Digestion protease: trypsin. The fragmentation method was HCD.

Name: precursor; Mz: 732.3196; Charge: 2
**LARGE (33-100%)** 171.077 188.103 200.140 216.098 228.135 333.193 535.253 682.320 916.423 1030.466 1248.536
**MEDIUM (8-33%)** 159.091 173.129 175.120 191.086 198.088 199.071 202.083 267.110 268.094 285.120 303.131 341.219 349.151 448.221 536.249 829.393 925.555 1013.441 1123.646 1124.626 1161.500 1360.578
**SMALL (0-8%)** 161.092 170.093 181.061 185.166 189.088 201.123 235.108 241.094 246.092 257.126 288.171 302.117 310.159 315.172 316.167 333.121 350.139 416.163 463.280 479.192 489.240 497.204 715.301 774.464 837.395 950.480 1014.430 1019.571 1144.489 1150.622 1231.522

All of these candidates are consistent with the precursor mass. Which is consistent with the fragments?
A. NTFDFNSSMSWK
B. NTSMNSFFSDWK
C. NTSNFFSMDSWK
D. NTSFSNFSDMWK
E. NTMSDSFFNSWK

The answer is NTSMNSFFSDWK, option B.

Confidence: near certain, 99%
Assigned peaks: 159.091 -> immonium W, 161.092 -> int(TS-CO), 171.077 -> int(TS-H2O), 188.103 -> a2, 189.088 -> int(TS), 198.088 -> b2-H2O, 199.071 -> b2-NH3, 202.083 -> int(NS), 216.098 -> b2, 235.108 -> int(SF), 246.092 -> int(MN), 285.120 -> b3-H2O, 302.117 -> int(DW), 303.131 -> b3, 316.167 -> y2-NH3, 333.121 -> int(SMN), 333.193 -> y2, 349.151 -> int(NSF), 416.163 -> b4-H2O, 448.221 -> y3, 497.204 -> int(FFSD), 535.253 -> y4, 682.320 -> y5, 829.393 -> y6, 916.423 -> y7, 1013.441 -> y8-NH3, 1030.466 -> y8, 1144.489 -> y9-NH3, 1161.500 -> y9, 1231.522 -> y10-NH3, 1248.536 -> y10